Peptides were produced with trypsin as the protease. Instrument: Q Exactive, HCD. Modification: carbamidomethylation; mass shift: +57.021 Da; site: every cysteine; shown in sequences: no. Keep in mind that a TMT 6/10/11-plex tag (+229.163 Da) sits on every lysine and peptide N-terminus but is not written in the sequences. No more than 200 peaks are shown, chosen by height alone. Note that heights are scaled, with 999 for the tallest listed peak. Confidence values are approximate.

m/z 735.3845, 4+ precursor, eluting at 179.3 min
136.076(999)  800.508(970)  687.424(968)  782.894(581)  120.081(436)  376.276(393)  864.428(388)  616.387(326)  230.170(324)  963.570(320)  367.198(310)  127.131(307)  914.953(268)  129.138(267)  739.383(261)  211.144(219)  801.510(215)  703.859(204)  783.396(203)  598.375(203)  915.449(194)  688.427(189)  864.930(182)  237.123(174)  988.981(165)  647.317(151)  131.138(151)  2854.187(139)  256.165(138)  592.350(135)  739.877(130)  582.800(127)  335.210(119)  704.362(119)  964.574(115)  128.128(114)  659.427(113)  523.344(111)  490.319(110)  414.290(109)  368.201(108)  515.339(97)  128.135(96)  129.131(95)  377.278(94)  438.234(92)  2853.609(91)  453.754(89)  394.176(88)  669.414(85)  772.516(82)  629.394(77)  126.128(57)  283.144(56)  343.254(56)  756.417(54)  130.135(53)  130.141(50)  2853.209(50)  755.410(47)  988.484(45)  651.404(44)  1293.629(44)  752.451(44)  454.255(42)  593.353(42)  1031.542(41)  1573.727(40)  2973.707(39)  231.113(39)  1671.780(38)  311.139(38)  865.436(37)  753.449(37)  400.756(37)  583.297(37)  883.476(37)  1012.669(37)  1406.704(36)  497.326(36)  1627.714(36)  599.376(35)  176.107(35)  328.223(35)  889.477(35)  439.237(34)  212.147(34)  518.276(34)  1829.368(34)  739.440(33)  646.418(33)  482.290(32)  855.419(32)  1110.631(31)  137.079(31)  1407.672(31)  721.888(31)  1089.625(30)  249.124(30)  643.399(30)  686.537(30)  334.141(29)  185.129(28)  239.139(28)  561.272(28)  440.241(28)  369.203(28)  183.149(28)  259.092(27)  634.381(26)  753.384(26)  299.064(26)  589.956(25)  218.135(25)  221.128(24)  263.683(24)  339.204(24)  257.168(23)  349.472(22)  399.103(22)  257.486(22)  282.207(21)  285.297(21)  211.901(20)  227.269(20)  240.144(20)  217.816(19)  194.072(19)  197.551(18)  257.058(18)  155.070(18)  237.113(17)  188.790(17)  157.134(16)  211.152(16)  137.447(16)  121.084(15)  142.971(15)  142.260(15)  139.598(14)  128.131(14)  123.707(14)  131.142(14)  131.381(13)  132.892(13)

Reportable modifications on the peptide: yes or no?
No reportable modification.

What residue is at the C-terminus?
Lysine, written K.

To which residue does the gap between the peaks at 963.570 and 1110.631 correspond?
Between the peaks lies a gap of 147.061, matching phenylalanine (F), for which the residue mass is 147.068.

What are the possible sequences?
LATTALYFTYSALEEEMERNK
Conf.: 99%

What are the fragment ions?
120.08 imm. F, 121.08 imm. F isotope, 126.13 tag reporter, 127.13 tag reporter, 128.13 tag reporter, 128.13 tag reporter, 128.14 tag reporter, 129.13 tag reporter, 129.14 tag reporter, 130.14 tag reporter, 130.14 tag reporter, 131.14 tag reporter, 131.14 tag reporter, 136.08 imm. Y, 137.08 imm. Y isotope, 157.13 internal AL-CO, 185.13 internal AL, 221.13 internal FT-CO, 230.17 whole tag, 231.11 internal FT-H2O, 249.12 internal FT, 259.09 internal EE, 283.14 internal YF-CO, 311.14 internal YF, 343.25 b1+, 376.28 y1+, 377.28 y1+ isotope, 414.29 b2+, 453.75 y5++, 454.26 y5++ isotope, 490.32 y2+, 497.33 b3-H2O+, 515.34 b3+, 518.28 y6++, 582.80 y7++, 583.30 y7++ isotope, 598.38 b4-H2O+, 599.38 b4-H2O+ isotope, 616.39 b4+, 629.39 y3-NH3+, 646.42 y3+, 647.32 y8++, 659.43 a5+, 669.41 b5-H2O+, 687.42 b5+, 688.43 b5+ isotope, 703.86 y9++, 704.36 y9++ isotope, 739.38 y10++, 772.52 a6+, 782.89 y11++, 783.40 y11++ isotope, 800.51 b6+, 801.51 b6+ isotope, 855.42 y12-H2O++, 864.43 y12++, 864.93 y12++ isotope, 865.44 y12++ 2nd isotope, 889.48 y5-NH3+, 914.95 y13++, 915.45 y13++ isotope, 963.57 b7+, 964.57 b7+ isotope, 988.48 y14++, 1110.63 b8+, 1293.63 y8+, 1406.70 y9+

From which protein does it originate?
Heme oxygenase 2 (HMOX2, P30519), residues 69 to 89.

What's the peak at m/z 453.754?
The ion y5++ gives the peak at m/z 453.754; it corresponds to the last 5 residues (MERNK), charge 2+.